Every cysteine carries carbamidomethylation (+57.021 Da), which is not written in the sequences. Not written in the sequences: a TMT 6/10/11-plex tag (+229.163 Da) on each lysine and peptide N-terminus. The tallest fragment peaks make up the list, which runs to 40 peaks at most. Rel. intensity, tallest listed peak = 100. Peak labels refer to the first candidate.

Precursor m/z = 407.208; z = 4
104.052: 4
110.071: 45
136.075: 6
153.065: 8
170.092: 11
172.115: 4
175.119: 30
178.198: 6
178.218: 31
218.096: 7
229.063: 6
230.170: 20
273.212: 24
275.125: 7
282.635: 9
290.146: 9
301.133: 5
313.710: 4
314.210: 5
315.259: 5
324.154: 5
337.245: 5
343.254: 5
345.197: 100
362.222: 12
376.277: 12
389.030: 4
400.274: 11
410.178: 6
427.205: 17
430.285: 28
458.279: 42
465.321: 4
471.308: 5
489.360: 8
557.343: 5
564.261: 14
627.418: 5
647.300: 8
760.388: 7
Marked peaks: 175.12 [y1], 290.15 [y2], 427.21 [y3], 564.26 [y4], 282.64 [y4 2+], 345.20 [b1], 458.28 [b2], 410.18 [y3-NH3], 647.30 [y5-CH4SO], 760.39 [y6-CH4SO], 430.29 [a2], 275.13 [int. HH], 104.05 [imm M], 110.07 [imm H], 230.17 [tag ion]
Proposed peptides: {"DIVNMLM[Oxidation]HHDR": "tentative", "DIVNM[Oxidation]LMHHDR": "tentative"}
Positional isomers that this scan does not fully resolve.

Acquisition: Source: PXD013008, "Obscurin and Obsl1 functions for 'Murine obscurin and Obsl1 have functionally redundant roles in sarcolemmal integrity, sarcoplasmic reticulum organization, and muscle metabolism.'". Source species: Mus musculus. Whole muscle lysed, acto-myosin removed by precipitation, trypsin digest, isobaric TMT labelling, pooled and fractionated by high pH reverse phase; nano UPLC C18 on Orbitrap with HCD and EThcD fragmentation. The sample: run type: fraction series; material: tibialis anterior muscle. Digestion enzyme: trypsin. Measured on LTQ Orbitrap Elite (HCD).